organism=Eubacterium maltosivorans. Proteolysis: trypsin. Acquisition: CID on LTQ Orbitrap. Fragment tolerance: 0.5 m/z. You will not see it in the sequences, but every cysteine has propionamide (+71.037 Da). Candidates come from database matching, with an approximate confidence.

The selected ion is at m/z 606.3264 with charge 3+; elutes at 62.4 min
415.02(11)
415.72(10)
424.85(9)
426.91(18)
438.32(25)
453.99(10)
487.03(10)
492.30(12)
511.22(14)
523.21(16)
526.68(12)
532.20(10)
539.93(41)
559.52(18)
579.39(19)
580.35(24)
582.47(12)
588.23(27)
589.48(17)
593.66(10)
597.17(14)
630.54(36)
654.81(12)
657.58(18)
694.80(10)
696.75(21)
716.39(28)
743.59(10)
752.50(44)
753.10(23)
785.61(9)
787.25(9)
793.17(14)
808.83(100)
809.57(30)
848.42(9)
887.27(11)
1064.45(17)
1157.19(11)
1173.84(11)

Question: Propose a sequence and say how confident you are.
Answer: SLLDETGDVGAAVEKGKK
How sure: 0.99
Other possibilities: none

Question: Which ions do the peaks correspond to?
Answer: y8++ at 415.72, y13++ at 630.54, y14++ at 694.80, y15++ at 752.50, y16++ at 808.83, y16+++ at 539.93, b7+ at 716.39, b15++ or y15-H2O++ at 743.59

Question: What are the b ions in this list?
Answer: b7.